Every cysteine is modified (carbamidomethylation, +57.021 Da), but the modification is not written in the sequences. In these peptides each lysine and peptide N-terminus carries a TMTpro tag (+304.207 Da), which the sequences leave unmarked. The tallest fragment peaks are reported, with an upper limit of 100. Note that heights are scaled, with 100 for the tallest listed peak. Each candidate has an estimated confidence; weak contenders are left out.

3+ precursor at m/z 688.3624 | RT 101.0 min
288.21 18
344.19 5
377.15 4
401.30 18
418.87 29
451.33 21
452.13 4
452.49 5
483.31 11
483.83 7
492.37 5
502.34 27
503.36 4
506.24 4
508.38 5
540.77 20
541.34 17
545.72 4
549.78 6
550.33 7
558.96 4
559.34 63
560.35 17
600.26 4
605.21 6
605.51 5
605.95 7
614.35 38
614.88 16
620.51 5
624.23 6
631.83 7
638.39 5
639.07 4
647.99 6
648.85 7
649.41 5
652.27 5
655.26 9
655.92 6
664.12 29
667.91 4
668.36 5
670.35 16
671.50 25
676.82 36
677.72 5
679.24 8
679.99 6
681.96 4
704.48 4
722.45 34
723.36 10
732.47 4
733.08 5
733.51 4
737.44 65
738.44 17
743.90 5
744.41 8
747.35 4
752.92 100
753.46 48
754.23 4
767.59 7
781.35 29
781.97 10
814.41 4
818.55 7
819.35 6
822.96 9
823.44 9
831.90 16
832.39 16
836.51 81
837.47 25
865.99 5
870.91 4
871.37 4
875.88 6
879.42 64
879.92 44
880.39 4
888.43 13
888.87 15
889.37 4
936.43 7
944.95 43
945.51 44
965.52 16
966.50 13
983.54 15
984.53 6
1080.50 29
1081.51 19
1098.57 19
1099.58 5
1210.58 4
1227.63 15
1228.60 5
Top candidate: FN(+0.98)GIVEDFNYGTLLR (prob. 0.95)
PTMs: deamidation on N2
Chemical formula: C89[13C]7H144N20[15N]2O28
Bond coverage: 10 of 14
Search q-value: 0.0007
From protein: Protein PBDC1 (PBDC1, Q9BVG4)
Location: 108-122
Protein's organism: Homo sapiens
Order not fixed by the main ion series: F1-I4, V5-E6
Fragment matches:
mz,ion
288.21,y2
401.30,y3
418.87,y7++
483.31,y8-H2O++ or b6++
492.37,y8++
502.34,y4
503.36,y4 M+1
540.77,b7++ or y9-H2O++
549.78,y9++
559.34,y5
560.35,y5 M+1
614.35,y10++ or b8++
664.12,y11++
671.50,b9++
722.45,y6
723.36,y6 M+1
737.44,b4
738.44,b4 M+1
752.92,b10++
781.35,b11++
822.96,b12-H2O++
831.90,b12++
836.51,y7 or b5
879.42,b13-H2O++
888.87,b13++
944.95,b14++
965.52,b6
983.54,y8
984.53,y8 M+1
1080.50,b7
1081.51,b7 M+1
1098.57,y9
1099.58,y9 M+1
1227.63,y10 or b8

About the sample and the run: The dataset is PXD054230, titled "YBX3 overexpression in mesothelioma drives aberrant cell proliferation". Source species: Homo sapiens. The digesting enzyme was trypsin. Recorded with CID fragmentation (instrument: Orbitrap Fusion Lumos). Fragment masses are of low resolution, good to about 0.5 m/z.